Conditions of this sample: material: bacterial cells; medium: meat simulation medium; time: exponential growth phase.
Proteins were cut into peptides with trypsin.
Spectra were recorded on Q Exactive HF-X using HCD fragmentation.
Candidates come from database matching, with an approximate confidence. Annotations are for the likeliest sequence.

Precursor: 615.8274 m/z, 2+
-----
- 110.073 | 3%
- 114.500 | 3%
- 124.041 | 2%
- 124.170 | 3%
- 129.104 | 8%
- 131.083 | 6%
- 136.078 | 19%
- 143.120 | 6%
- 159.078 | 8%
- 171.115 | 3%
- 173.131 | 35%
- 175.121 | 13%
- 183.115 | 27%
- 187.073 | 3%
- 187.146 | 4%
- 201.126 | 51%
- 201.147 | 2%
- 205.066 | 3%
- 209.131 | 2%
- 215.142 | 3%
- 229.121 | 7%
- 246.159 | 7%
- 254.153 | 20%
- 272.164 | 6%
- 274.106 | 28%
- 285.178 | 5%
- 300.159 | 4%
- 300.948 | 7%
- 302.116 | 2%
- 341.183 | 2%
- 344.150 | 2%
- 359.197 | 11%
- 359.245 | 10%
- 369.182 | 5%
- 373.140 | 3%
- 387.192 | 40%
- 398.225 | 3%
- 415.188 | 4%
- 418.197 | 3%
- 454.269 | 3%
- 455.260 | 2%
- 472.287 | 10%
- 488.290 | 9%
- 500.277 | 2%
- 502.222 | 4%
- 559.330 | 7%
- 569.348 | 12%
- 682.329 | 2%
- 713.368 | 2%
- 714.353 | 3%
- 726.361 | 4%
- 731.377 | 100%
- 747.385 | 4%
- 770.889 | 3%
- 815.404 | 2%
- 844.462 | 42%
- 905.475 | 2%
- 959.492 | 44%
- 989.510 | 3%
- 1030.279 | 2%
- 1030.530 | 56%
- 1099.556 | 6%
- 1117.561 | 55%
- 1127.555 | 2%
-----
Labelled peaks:
* 131.083 = int. SA-CO
* 159.078 = int. SA
* 173.131 = a2
* 175.121 = y1
* 183.115 = b2-H2O
* 187.073 = int. AD
* 201.126 = b2
* 229.121 = int. DI
* 246.159 = y2
* 254.153 = b3-H2O
* 272.164 = b3
* 274.106 = int. SAD
* 300.159 = int. ADI
* 344.150 = int. DID
* 359.197 = a4
* 359.245 = y3
* 369.182 = b4-H2O
* 373.140 = int. DGAE
* 387.192 = b4
* 415.188 = int. ADID
* 488.290 = y4
* 500.277 = b5
* 559.330 = y5
* 713.368 = y7-H2O
* 714.353 = y7-NH3
* 731.377 = y7
* 844.462 = y8
* 959.492 = y9
* 1030.530 = y10
* 1099.556 = y11-H2O
* 1117.561 = y11
Ranked matches:
1. ISADIDGAELAR (50%)
2. ISADIDGAEIAR (50%)
Leucine and isoleucine cannot be told apart here.
Observed mass: 1229.640 Da